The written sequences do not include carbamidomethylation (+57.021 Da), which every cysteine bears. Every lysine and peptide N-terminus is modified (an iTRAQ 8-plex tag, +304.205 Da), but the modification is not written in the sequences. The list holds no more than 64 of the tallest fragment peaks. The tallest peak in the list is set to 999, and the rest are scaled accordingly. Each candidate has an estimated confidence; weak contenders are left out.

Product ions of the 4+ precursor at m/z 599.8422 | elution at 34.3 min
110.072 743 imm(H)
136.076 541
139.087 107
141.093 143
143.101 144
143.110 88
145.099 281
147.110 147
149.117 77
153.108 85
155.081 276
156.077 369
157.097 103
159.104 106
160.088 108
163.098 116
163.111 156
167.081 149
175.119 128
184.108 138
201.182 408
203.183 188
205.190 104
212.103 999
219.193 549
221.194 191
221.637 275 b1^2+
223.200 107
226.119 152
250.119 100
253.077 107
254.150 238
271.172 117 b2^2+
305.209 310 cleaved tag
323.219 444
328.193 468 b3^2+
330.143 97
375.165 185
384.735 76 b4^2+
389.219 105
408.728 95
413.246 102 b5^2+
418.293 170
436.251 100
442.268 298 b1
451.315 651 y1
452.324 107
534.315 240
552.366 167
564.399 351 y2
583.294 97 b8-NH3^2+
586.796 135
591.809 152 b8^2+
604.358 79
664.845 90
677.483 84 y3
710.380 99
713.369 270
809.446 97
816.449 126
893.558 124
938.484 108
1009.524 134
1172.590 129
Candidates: {"HVNLGQNDITADHIIK": "high"}
Modifications: only the fixed ones
Calculated monoisotopic mass: 2395.3433 Da
Error: -1.5 ppm
Share of listed intensity explained: 28%
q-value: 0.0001
Source protein: Beta-1,3-glucan binding protein (C7M84_011250, A0A423T1V1)
Protein positions: 856-871
Neutral mass: 2395.340 Da
Cleavage: one end was not made by the enzyme

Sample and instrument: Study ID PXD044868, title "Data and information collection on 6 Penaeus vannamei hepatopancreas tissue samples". Species sampled: Penaeus vannamei. Experimental condition: material: hepatopancreas; treatment: white spot syndrome virus infection; time: 12 h post infection. Digest: trypsin. The peptides were measured on Q Exactive HF.